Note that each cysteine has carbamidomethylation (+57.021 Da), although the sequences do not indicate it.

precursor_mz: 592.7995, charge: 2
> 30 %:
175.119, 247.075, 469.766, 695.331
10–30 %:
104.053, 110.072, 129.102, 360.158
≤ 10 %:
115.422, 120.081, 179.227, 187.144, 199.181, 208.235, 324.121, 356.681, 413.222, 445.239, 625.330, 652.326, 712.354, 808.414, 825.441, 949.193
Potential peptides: {"MDILSYMRR": "99%"}
Modifications: none | Molecular formula: C50H85N15O14S2 | Theoretical neutral mass: 1183.5842 Da | Precursor mass error: +0.2 ppm | Intensity explained: 77% | Protein match: Glutathione peroxidase 3 (GPX3, P22352) | Protein's organism: Homo sapiens
Peak identities: {"immonium M": 104.053, "y1": 175.119, "b2": 247.075, "y5^2": 356.681, "b3": 360.158, "y6^2": 413.222, "y3-NH3": 445.239, "y7^2": 469.766, "y4": 625.330, "y5-NH3": 695.331, "y5": 712.354, "y6-NH3": 808.414, "y6": 825.441}

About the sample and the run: Species sampled: Homo sapiens. The sample: run type: fraction series; material: kidney cortex biopsy, pooled; fraction: gel slice 20. Digest: trypsin. Tandem mass spectra were obtained on Q Exactive HF.